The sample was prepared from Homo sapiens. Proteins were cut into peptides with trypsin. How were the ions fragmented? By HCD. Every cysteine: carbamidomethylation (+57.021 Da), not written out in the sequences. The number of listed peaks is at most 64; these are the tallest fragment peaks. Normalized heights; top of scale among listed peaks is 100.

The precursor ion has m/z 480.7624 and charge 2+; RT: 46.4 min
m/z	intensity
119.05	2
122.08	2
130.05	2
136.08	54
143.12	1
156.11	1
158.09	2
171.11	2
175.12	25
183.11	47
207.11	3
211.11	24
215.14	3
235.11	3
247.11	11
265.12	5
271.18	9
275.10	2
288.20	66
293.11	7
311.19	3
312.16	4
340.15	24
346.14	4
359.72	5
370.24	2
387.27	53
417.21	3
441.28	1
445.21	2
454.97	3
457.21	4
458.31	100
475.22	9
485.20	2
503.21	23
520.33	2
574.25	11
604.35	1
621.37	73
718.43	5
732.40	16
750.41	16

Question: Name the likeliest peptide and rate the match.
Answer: [-17.0265]-QVEYAVLR, confident

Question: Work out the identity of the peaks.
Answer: y1 (175.12), y2 (288.20), y3 (387.27), y4 (458.31), y5 (621.37), y5 2+ (311.19), y6 (750.41), b2 (211.11), b3 (340.15), b4 (503.21), b5 (574.25), y1-NH3 (158.09), y2-NH3 (271.18), y3-NH3 (370.24), y4-NH3 (441.28), y5-NH3 (604.35), y6-H2O (732.40), b4-H2O (485.20), a2 (183.11), a3 (312.16), a4 (475.22), internal AV-CO (143.12), internal AV (171.11), internal YA-CO (207.11), internal YA (235.11), internal EY-CO (265.12), internal EY-H2O (275.10), internal EY (293.11), imm. Y (136.08)